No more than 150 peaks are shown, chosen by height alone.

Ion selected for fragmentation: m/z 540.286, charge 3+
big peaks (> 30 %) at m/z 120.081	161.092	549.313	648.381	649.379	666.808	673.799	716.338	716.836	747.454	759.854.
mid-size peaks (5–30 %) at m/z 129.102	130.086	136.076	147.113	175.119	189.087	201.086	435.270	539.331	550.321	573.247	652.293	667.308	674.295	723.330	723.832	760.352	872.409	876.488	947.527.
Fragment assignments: 120.081 imm F, 175.119 y1, 201.086 int(AE), 435.270 y3, 549.313 y4, 550.321 y4 M+1, 573.247 b5, 648.381 y5, 649.379 y5 M+1, 747.454 y6, 872.409 b8, 876.488 y7, 947.527 y8
Suggested sequence: LSDQEVAEVVNFIR
Reliability: near certain, 99%
Elemental formula: C71H115N19O24 | Calculated monoisotopic mass: 1617.8362 Da | Share of listed intensity explained: 47% | Cleavages seen: 8 of 13 | Taxon: Pseudomonas putida | Measured neutral mass: 1617.836 Da

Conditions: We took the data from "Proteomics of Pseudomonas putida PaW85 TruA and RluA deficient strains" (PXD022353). Species: Pseudomonas putida KT2440. Protease for the digest: trypsin. Instrument for these spectra: LTQ Orbitrap XL.